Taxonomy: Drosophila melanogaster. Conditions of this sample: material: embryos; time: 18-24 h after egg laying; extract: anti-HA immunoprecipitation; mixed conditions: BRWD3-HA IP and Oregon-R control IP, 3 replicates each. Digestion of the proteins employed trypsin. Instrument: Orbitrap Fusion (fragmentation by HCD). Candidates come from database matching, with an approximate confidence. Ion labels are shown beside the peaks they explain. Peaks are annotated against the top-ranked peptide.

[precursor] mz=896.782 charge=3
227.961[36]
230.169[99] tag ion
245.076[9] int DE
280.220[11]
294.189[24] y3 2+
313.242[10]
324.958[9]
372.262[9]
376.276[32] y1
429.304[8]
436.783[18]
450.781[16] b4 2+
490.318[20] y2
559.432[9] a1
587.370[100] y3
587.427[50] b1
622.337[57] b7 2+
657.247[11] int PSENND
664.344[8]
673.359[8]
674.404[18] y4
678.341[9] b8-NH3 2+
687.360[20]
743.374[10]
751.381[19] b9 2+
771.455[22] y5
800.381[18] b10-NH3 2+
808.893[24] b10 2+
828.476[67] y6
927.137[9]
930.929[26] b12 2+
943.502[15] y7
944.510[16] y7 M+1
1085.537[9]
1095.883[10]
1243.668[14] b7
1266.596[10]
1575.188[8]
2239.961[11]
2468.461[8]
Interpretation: (+229.16)-K(+229.16)PSENNDEEDEDGPSPNK(+229.16) (very strong)
PTMs: a TMT 6/10/11-plex tag on the N-terminus, a TMT 6/10/11-plex tag on K1 and a TMT 6/10/11-plex tag on K18
Calculated mass: 2687.3131 Da
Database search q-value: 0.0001